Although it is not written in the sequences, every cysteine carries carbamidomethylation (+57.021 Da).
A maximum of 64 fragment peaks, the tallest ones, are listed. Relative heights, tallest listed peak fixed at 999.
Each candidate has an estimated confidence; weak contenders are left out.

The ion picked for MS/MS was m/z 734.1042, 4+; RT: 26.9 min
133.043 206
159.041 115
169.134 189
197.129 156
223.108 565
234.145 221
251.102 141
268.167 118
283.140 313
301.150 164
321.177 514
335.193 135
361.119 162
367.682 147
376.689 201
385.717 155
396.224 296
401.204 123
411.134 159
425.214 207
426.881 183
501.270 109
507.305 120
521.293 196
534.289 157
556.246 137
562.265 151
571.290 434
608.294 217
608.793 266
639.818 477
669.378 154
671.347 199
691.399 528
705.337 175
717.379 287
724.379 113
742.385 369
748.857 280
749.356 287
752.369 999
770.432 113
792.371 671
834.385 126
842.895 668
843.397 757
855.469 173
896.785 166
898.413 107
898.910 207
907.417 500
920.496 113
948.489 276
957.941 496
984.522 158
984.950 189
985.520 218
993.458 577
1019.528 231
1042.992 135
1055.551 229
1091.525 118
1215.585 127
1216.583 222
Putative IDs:
#1 (+43.01)-DSPGRPVPVATETSSMHGANETPSGRPR (0.99)
Modified residues: carbamylation on the N-terminus
Formula: C119H193N41O44S
Calculated mass: 2932.3846 Da
Error: +1.1 ppm
Taxon: Homo sapiens
Order not fixed by the main ion series: P3-R5, P6-V7, G18-E21, P23-R28
Fragment assignments: 159.041 (b1) | 169.134 (PV-CO internal) | 197.129 (PV internal) | 268.167 (PVA internal) | 335.193 (y6 2+) | 367.682 (b7-H2O 2+) | 376.689 (b7 2+) | 385.717 (y7 2+) | 401.204 (VATE internal) | 425.214 (b8 2+) | 426.881 (y12 3+) | 507.305 (PGRPV internal) | 556.246 (b5) | 562.265 (y16 3+) | 571.290 (y11 2+) | 639.818 (y12 2+) | 669.378 (y6) | 705.337 (y13 2+) | 724.379 (a7) | 748.857 (y14 2+) | 749.356 (y14 2+ isotope) | 752.369 (b7) | 770.432 (y7) | 792.371 (y15 2+) | 834.385 (y16-NH3 2+) | 842.895 (y16 2+) | 843.397 (y16 2+ isotope) | 896.785 (y26 3+) | 898.413 (y17-H2O 2+) | 898.910 (y17-NH3 2+) | 907.417 (y17 2+) | 920.496 (a9) | 948.489 (b9) | 957.941 (y18 2+) | 984.950 (y19-NH3 2+) | 993.458 (y19 2+) | 1019.528 (b10) | 1042.992 (y20 2+) | 1091.525 (y21 2+)

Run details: The sample originates from Homo sapiens. Sample details: clinical group: histologically normal; time: adult; material: CD4+ T cells; extract: basic reversed-phase peptide fractionation; method: basic reversed-phase fractionation, LTQ Orbitrap Elite; fraction: 20. Digestion was done with trypsin. Frag. method: HCD.